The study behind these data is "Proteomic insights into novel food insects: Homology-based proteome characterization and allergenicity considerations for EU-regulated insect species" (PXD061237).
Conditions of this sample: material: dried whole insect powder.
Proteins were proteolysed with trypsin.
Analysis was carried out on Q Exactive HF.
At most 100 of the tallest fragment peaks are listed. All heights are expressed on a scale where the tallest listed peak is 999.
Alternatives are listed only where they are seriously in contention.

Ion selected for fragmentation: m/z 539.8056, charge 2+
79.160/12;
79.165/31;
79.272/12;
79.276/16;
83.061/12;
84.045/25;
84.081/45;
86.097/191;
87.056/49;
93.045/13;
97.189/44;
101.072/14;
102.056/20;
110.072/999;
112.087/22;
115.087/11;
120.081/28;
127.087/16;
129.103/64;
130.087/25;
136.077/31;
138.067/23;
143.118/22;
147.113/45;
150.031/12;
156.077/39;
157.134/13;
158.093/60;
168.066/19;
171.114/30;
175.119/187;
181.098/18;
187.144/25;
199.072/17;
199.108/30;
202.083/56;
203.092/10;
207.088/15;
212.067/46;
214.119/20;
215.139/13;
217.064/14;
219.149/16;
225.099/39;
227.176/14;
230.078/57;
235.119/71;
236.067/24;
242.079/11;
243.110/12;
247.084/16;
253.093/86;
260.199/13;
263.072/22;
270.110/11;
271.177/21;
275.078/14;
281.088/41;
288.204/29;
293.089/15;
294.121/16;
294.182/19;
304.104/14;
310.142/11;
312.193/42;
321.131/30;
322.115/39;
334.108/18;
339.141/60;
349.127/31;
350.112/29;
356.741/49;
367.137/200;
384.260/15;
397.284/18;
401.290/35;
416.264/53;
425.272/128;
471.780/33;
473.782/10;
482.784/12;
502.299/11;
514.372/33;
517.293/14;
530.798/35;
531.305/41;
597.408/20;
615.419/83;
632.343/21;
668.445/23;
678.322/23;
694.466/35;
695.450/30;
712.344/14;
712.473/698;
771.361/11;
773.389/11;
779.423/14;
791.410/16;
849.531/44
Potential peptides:
* (+57.02)-GDHPTIIIR (prob. 85%)
* something else (prob. 15%)
Modifications: carbamidomethylation on the N-terminus
Theoretical neutral mass: 1077.5931 Da
Precursor mass error: +3.3 ppm
Intensity explained: 76%
Cleavages seen: 8 of 8
Observed mass: 1077.597 Da
Stretches of unproven order: none
Annotation:
mz,ion
175.119,y1+
288.204,y2+
401.290,y3+
514.372,y4+
615.419,y5+
712.473,y6+
356.741,y6++
849.531,y7+
425.272,y7++
482.784,y8++
230.078,b2+
367.137,b3+
678.322,b6+
791.410,b7+
158.093,y1-NH3+
271.177,y2-NH3+
384.260,y3-NH3+
597.408,y5-H2O+
694.466,y6-H2O+
695.450,y6-NH3+
416.264,y7-H2O++
473.782,y8-H2O++
212.067,b2-H2O+
349.127,b3-H2O+
773.389,b7-H2O+
87.056,a1+
202.083,a2+
339.141,a3+
530.798,prec-H2O++
171.114,internal PT-CO
181.098,internal PT-H2O
187.144,internal TI-CO
199.108,internal PT
215.139,internal TI
225.099,internal DH-CO
227.176,internal II
235.119,internal HP
253.093,internal DH
294.182,internal PTI-H2O
312.193,internal PTI
86.097,L/I immonium
110.072,H immonium
112.087,R-NH3 immonium
531.305,prec-H2O++ isotope